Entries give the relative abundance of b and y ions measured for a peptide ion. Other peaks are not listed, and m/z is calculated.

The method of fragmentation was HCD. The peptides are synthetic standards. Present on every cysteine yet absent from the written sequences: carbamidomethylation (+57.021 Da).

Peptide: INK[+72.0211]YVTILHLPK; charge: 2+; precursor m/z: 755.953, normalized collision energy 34
147.113, 20 = y1
228.134, 28 = b2
244.166, 82 = y2
357.250, 24 = y3
428.250, 100 = b3
494.309, 28 = y4
591.314, 8 = b4
607.393, 24 = y5
642.390, 9 = y10++
690.382, 6 = b5
699.411, 19 = y11++
720.477, 12 = y6
791.430, 4 = b6
821.524, 50 = y7
904.514, 4 = b7
920.593, 56 = y8
1083.656, 61 = y9
1154.657, 8 = b9
1267.741, 6 = b10
1283.772, 21 = y10
1397.815, 4 = y11

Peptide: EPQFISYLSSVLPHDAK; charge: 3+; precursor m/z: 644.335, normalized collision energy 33
147.113, 8 = y1
218.150, 13 = y2
284.148, 6 = y5++
333.177, 10 = y3
340.690, 2 = y6++
355.161, 5 = b3
470.236, 14 = y4
502.230, 6 = b4
533.798, 2 = y10++
567.289, 100 = y5
615.314, 5 = b5
680.373, 29 = y6
702.346, 4 = b6
779.441, 13 = y7
865.409, 7 = b7
866.473, 18 = y8
953.505, 48 = y9
978.493, 2 = b8
1066.589, 15 = y10
1229.652, 3 = y11
1316.684, 3 = y12

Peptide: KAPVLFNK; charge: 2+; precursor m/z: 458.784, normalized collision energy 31
147.113, 25 = y1
200.139, 26 = b2
261.156, 22 = y2
261.158, 22 = y4++
359.218, 63 = y6++
396.261, 4 = b4
408.224, 19 = y3
509.345, 2 = b5
521.308, 39 = y4
620.377, 14 = y5
656.413, 3 = b6
717.429, 100 = y6
770.456, 5 = b7
788.466, 30 = y7

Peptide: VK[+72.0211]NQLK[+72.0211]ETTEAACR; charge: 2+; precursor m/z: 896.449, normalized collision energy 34
175.119, 32 = y1
300.192, 100 = b2
414.235, 29 = b3
542.293, 25 = b4
655.377, 16 = b5

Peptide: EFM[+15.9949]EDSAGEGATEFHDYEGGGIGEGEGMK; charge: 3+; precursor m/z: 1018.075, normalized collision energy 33
335.175, 74 = y3
424.154, 78 = b3
521.239, 100 = y5
707.303, 89 = y7
768.325, 61 = y15++
991.451, 85 = y11
1020.934, 53 = y20++
1113.966, 73 = y22++
1193.000, 82 = y24++
1283.557, 83 = y13
1535.643, 67 = y15

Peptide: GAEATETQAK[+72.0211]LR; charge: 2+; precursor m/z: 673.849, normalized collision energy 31
129.066, 24 = b2
175.119, 100 = y1
258.108, 24 = b3
288.203, 8 = y2
329.146, 3 = b4
394.735, 1 = y6++
430.193, 3 = b5
488.319, 7 = y3
530.251, 1 = b10++
545.299, 2 = y9++
559.356, 14 = y4
687.415, 17 = y5
788.462, 22 = y6
859.379, 1 = b9
917.505, 19 = y7
1018.553, 24 = y8
1059.495, 1 = b10
1089.590, 9 = y9

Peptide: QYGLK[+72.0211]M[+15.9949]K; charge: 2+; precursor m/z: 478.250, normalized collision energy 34
147.113, 30 = y1
292.129, 4 = b2
294.148, 66 = y2
304.178, 10 = y4++
332.689, 7 = y5++
349.151, 3 = b3
414.220, 4 = y6++
462.235, 2 = b4
494.264, 100 = y3
607.348, 11 = y4
664.370, 80 = y5
809.386, 3 = b6
827.433, 9 = y6

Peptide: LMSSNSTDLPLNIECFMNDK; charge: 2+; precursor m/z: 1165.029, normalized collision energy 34
147.113, 17 = y1
245.132, 22 = b2
262.140, 14 = y2
376.183, 30 = y3
507.223, 18 = y4
654.292, 19 = y5
814.322, 39 = y6
836.345, 10 = b8
943.365, 40 = y7
1056.449, 22 = y8
1170.492, 28 = y9
1283.576, 11 = y10
1380.629, 100 = y11